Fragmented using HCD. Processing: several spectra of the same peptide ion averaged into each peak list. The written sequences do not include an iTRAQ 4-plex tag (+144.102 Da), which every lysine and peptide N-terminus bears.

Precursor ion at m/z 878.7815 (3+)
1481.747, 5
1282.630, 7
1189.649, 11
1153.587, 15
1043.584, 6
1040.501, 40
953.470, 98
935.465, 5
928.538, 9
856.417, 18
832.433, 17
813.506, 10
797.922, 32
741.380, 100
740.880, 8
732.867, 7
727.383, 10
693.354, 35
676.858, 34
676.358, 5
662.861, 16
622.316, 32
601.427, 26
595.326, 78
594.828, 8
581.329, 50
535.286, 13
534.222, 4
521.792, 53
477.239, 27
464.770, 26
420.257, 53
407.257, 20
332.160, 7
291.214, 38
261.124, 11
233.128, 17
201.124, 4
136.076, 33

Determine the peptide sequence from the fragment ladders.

With m/z 878.7815 and charge 3+, the precursor has a neutral mass of 2633.323 Da.

In the y series, reading runs from the C-terminus and begins at water plus a proton (19.018):
y1 291.214: +272.196 = K(+144.10)
y2 420.257: +129.043 = E
y3 535.286: +115.029 = D
y4 622.316: +87.030 = S
y5 693.354: +71.038 = A
y6 856.417: +163.063 = Y
y7 953.470: +97.053 = P
y8 1040.501: +87.031 = S
y9 1153.587: +113.086 = L/I
y10 1282.630: +129.043 = E
Spacing between the final y ion and MH+: 1351.70 = an open gap

b ions in order from the N-terminus, measured from a proton (1.007):
b? 601.427: +600.420 = an open gap
b? 813.506: +212.079 = a gap (could be D + P, in either order)
b? 928.538: +115.032 = D
b? 1189.649: +261.111 = a gap (could be F + N, in either order)
b? 1481.747: +292.098 = a gap (could be E + Y, in either order)

Joining the ladders at b 1189.649 and y 1282.630: 163.06 = Y

Partial sequence: [600.420][212.079]D[261.111]YELSPYASDEK. Mass does not tell L from I, so L stands for either.

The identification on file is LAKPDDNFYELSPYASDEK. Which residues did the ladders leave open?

- (+144.10)-LAK(+144.10): calculated 600.420, observed 600.420
- PD: calculated 212.080, observed 212.079
- NF: calculated 261.111, observed 261.111
Total: 2633.323 Da calculated, 2633.323 Da from the precursor.

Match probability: 0.99
Peak identities:
291.214 → y_1
420.257 → y_2
535.286 → y_3
622.316 → y_4
693.354 → y_5
856.417 → y_6
953.470 → y_7
477.239 → y_7++
1040.501 → y_8
1153.587 → y_9
1282.630 → y_10
601.427 → b_3
813.506 → b_5
407.257 → b_5++
928.538 → b_6
464.770 → b_6++
521.792 → b_7++
1189.649 → b_8
595.326 → b_8++
676.858 → b_9++
1481.747 → b_10
741.380 → b_10++
797.922 → b_11++
935.465 → y_7-H2O
732.867 → b_10-NH3++
832.433 → b_12-H2O++
201.124 → int(LS)
233.128 → int(PY-CO)
261.124 → int(PY)
332.160 → int(PYA)
534.222 → int(PYASD)
136.076 → imm. Y